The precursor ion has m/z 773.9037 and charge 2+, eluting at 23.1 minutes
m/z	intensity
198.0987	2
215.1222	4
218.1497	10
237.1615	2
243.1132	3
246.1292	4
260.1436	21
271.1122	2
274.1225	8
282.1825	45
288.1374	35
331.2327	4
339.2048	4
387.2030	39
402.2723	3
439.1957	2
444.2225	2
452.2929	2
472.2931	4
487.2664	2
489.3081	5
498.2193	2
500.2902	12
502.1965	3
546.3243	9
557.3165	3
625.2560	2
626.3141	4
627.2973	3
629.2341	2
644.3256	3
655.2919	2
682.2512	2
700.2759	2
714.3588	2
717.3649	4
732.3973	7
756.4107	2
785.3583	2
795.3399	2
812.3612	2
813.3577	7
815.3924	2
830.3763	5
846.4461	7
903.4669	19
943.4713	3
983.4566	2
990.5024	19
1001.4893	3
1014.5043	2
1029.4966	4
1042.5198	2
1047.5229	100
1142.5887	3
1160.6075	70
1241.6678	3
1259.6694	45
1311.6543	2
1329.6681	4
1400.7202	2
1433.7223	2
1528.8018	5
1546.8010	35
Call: IC[Propionamide]VIGSGNWGSAIAK - high, 99%
Modified residues: propionamide on C2
Chemical formula: C68H111N19O20S
Precursor mass error: -2.9 ppm
Share of listed intensity explained: 77%
Backbone bonds with an ion: 13 of 14
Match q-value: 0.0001
Taxon: Dicentrarchus labrax
Observed mass: 1545.793 Da
Order not fixed by the main ion series: A14-K15
Marked peaks:
ion	m/z
y2	218.1497
y3	331.2327
y4	402.2723
y5	489.3081
y6	546.3243
y7	732.3973
y8	846.4461
y9	903.4669
y10	990.5024
y11	1047.5229
y12	1160.6075
y13	1259.6694
y14	1433.7223
y14(2+)	717.3649
b2	288.1374
b3	387.2030
b4	500.2902
b5	557.3165
b9	1001.4893
b13	1329.6681
y12-H2O	1142.5887
y13-H2O	1241.6678
b13-H2O	1311.6543
a2	260.1436
a4	472.2931
prec	1546.8010
internal C[Propionamide]V-CO	246.1292
internal C[Propionamide]V	274.1225

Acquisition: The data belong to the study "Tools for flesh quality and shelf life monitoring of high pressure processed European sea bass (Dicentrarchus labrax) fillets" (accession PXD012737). This sample is of Dicentrarchus labrax origin. Sample conditions: run type: pooled QC. For digestion, trypsin was used. Mass spectrometer used: TripleTOF 5600.